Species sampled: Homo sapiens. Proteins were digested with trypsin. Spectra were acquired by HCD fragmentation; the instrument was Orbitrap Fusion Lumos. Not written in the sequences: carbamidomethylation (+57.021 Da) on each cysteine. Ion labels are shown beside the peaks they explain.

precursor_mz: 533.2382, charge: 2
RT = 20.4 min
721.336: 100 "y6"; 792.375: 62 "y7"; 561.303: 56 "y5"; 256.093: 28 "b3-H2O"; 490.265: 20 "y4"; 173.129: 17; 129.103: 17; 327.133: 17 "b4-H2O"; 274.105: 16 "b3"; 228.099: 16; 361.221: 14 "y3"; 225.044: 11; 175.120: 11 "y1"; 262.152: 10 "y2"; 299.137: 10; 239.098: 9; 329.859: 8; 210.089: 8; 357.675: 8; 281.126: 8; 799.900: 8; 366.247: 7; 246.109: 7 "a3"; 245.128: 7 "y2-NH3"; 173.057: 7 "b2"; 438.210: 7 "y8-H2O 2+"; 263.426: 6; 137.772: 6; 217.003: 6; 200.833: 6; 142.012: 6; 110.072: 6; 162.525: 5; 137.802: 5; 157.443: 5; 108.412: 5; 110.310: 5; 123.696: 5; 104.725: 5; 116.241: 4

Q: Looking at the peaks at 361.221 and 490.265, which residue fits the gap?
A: The spacing of 129.044 matches glutamate (E), whose residue mass is 129.043.

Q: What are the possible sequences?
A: DGTACAEVSR
Probability correct: 0.99